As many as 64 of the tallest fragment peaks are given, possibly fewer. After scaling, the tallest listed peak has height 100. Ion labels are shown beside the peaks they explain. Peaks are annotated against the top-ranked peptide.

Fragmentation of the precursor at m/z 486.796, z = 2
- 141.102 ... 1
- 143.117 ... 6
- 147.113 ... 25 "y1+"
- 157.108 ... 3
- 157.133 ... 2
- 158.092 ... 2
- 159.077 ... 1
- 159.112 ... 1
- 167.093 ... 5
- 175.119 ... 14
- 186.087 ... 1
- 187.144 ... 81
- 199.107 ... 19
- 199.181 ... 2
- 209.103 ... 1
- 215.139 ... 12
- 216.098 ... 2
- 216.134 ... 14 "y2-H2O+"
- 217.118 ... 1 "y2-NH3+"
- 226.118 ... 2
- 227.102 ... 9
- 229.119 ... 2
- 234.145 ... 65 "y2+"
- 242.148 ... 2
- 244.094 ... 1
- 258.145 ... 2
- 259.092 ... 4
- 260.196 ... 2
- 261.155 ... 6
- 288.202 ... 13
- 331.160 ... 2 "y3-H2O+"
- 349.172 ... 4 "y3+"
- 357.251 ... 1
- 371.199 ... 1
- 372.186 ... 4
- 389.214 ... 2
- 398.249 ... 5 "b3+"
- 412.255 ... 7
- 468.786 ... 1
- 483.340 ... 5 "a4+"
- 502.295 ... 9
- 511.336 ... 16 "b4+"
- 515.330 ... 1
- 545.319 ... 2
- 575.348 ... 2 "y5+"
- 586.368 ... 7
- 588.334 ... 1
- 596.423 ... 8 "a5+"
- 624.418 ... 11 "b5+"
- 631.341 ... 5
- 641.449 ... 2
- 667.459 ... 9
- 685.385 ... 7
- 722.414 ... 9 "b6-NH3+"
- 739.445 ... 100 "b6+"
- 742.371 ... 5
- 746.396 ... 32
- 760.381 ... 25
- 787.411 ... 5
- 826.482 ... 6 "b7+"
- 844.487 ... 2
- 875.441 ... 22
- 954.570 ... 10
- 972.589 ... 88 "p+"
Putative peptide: RQLLLDSK (confidence 0.98)
Modified residues: none; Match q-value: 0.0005; Observed mass: 971.577 Da

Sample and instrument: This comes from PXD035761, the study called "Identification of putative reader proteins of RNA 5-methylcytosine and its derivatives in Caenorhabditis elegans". The sample is from Caenorhabditis elegans. The peptides result from digestion with trypsin. Spectra from Q Exactive. Fragment peaks have been charge-reduced to 1+ wherever their charge could be determined.